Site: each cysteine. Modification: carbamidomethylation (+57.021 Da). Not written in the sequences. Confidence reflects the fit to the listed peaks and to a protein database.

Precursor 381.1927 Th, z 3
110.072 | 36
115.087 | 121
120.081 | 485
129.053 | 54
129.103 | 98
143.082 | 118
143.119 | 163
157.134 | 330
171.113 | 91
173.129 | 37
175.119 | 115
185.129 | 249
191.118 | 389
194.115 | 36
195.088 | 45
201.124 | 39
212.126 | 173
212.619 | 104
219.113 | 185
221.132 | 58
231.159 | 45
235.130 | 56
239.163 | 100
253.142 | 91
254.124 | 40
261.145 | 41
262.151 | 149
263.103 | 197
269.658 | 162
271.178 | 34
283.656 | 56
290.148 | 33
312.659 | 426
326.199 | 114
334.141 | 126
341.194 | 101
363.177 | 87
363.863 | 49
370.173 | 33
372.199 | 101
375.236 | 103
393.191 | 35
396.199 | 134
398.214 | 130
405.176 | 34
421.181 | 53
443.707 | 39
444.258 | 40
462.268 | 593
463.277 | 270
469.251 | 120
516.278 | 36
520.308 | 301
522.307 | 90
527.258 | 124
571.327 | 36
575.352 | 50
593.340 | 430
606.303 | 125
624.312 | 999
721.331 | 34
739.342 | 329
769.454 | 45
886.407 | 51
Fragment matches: 341.194 = y(3)+, 398.214 = y(4)+, 527.258 = y(5)+, 624.312 = y(6)+, 312.659 = y(6)++, 739.342 = y(7)+, 370.173 = y(7)++, 886.407 = y(8)+, 443.707 = y(8)++, 185.129 = b(2)+, 129.103 = y(1)-H2O+, 606.303 = y(6)-H2O+, 721.331 = y(7)-H2O+, 157.134 = a(2)+, 290.148 = internal AAF, 334.141 = internal AFD, 405.176 = internal AAFD, 421.181 = internal PEGH, 110.072 = imm(H), 120.081 = imm(F)
Candidate sequences:
- LAAFDPEGHGK [almost certain, 99%]
Elemental formula: C51H76N14O16; Monoisotopic mass: 1140.5564 Da; Error: -0.1 ppm; Intensity explained: 42%; Taxon: Homo sapiens; Order not fixed by the main ion series: L1-A2, H9-K11

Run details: The sample was obtained from Homo sapiens. MS2 fragmentation method: HCD.